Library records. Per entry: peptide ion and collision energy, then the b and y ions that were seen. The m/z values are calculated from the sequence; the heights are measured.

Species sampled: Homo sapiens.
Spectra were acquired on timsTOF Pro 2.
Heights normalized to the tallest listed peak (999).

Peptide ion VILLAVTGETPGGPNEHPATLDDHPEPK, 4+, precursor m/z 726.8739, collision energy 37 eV
213.160 | 494 = b(2)
326.244 | 743 = b(3)
439.328 | 471 = b(4)
470.261 | 403 = y(4)
510.365 | 437 = b(5)
526.256 | 528 = y(9)(2+)
607.320 | 392 = y(5)
609.433 | 431 = b(6)
610.301 | 664 = y(11)(2+)
710.481 | 199 = b(7)
722.347 | 999 = y(6)
848.900 | 585 = y(15)(2+)
877.411 | 250 = y(16)(2+)
896.545 | 278 = b(9)
905.921 | 517 = y(17)(2+)
954.448 | 704 = y(18)(2+)
1004.972 | 687 = y(19)(2+)
1051.505 | 346 = y(9)
1069.493 | 431 = y(20)(2+)
1098.004 | 681 = y(21)(2+)
1148.527 | 340 = y(22)(2+)
1219.595 | 244 = y(11)

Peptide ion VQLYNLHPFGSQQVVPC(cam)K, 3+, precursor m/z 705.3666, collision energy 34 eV
228.134 | 490 = b(2)
307.143 | 410 = y(2)
341.218 | 517 = b(3)
404.196 | 999 = y(3)
503.265 | 289 = y(4)
504.282 | 418 = b(4)
602.333 | 194 = y(5)
623.816 | 254 = y(11)(2+)
692.346 | 323 = y(12)(2+)
692.854 | 406 = b(12)(2+)
730.392 | 266 = y(6)
748.888 | 285 = y(13)(2+)
805.909 | 805 = y(14)(2+)
806.418 | 338 = b(14)(2+)
858.450 | 323 = y(7)
868.468 | 118 = b(7)
887.441 | 471 = y(15)(2+)
943.983 | 608 = y(16)(2+)
945.482 | 627 = y(8)
1002.504 | 175 = y(9)
1246.625 | 137 = y(11)
1383.684 | 224 = y(12)
1496.768 | 198 = y(13)
1611.828 | 198 = b(14)

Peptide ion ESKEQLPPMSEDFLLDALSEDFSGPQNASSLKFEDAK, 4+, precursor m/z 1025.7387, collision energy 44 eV
455.237 | 301 = b(8)(2+)
474.219 | 422 = b(4)
602.278 | 372 = b(5)
609.288 | 242 = y(5)
628.795 | 368 = b(11)(2+)
715.362 | 205 = b(6)
717.865 | 196 = y(13)(2+)
746.376 | 472 = y(14)(2+)
759.843 | 422 = b(13)(2+)
789.892 | 268 = y(15)(2+)
812.415 | 360 = b(7)
816.385 | 660 = b(14)(2+)
863.426 | 376 = y(16)(2+)
872.927 | 422 = b(15)(2+)
920.939 | 389 = y(17)(2+)
930.440 | 531 = b(16)(2+)
965.959 | 251 = b(17)(2+)
985.461 | 238 = y(18)(2+)
1022.501 | 385 = b(18)(2+)
1028.977 | 999 = y(19)(2+)
1085.519 | 217 = y(20)(2+)
1121.037 | 268 = y(21)(2+)
1127.540 | 163 = b(10)
1130.538 | 318 = b(20)(2+)
1178.551 | 393 = y(22)(2+)
1188.052 | 389 = b(21)(2+)
1235.093 | 284 = y(23)(2+)
1291.635 | 493 = y(24)(2+)
1365.169 | 418 = y(25)(2+)
1371.610 | 443 = b(12)
1422.682 | 196 = y(26)(2+)
1518.678 | 176 = b(13)

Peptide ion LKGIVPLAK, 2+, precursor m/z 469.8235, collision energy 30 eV
218.150 | 305 = y(2)
299.208 | 366 = b(3)
331.234 | 71 = y(3)
412.292 | 237 = b(4)
428.287 | 454 = y(4)
511.360 | 190 = b(5)
527.355 | 549 = y(5)
608.413 | 217 = b(6)
640.439 | 149 = y(6)
697.461 | 999 = y(7)
721.497 | 227 = b(7)
825.556 | 593 = y(8)

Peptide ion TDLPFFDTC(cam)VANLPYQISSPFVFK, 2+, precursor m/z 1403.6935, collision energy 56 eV
427.219 | 65 = b(4)
574.287 | 485 = b(5)
637.371 | 579 = y(5)
724.403 | 999 = y(6)
811.435 | 65 = y(7)
924.519 | 456 = y(8)
1215.641 | 760 = y(10)
1267.566 | 500 = b(11)
1312.694 | 355 = y(11)

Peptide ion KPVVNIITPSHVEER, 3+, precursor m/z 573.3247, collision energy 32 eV
325.223 | 591 = b(3)
335.169 | 547 = y(5)(2+)
378.685 | 783 = y(6)(2+)
424.292 | 288 = b(4)
427.212 | 581 = y(7)(2+)
433.204 | 485 = y(3)
477.736 | 389 = y(8)(2+)
525.321 | 226 = b(10)(2+)
532.273 | 428 = y(4)
538.335 | 279 = b(5)
590.820 | 413 = y(10)(2+)
593.851 | 432 = b(11)(2+)
647.841 | 504 = y(11)(2+)
651.419 | 207 = b(6)
669.331 | 336 = y(5)
697.375 | 423 = y(12)(2+)
756.363 | 504 = y(6)
764.503 | 255 = b(7)
795.436 | 495 = y(14)(2+)
853.416 | 999 = y(7)
865.551 | 240 = b(8)
954.464 | 552 = y(8)
1067.548 | 245 = y(9)
1180.632 | 192 = y(10)
1294.675 | 86 = y(11)

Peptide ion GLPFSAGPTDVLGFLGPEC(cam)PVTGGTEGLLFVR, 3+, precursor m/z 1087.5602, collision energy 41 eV
421.256 | 877 = y(3)
502.266 | 792 = b(5)
534.340 | 848 = y(4)
573.303 | 85 = b(6)
630.325 | 631 = b(7)
673.377 | 811 = y(13)(2+)
753.393 | 905 = y(14)(2+)
833.488 | 782 = y(7)
894.951 | 999 = y(17)(2+)
934.536 | 584 = y(8)
943.452 | 547 = b(10)
991.557 | 707 = y(9)
1025.027 | 707 = y(19)(2+)
1048.579 | 358 = y(10)
1053.538 | 679 = y(20)(2+)
1149.626 | 434 = y(11)
1155.604 | 415 = b(12)
1159.614 | 528 = y(22)(2+)
1344.689 | 905 = y(26)(2+)
1345.747 | 698 = y(13)
1359.694 | 405 = b(14)
1380.207 | 386 = y(27)(2+)
1529.800 | 528 = b(16)
1545.784 | 462 = y(30)(2+)

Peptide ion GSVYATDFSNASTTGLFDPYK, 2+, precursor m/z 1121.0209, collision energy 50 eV
407.193 | 999 = b(4)
407.229 | 729 = y(3)
478.230 | 765 = b(5)
522.256 | 693 = y(4)
579.277 | 495 = b(6)
669.324 | 828 = y(5)
694.304 | 621 = b(7)
782.408 | 603 = y(6)
839.430 | 720 = y(7)
841.373 | 567 = b(8)
928.405 | 594 = b(9)
940.477 | 477 = y(8)
1041.525 | 81 = y(9)
1113.485 | 540 = b(11)
1128.557 | 567 = y(10)
1199.594 | 567 = y(11)
1200.517 | 261 = b(12)
1313.637 | 81 = y(12)
1400.669 | 306 = y(13)
1547.738 | 351 = y(14)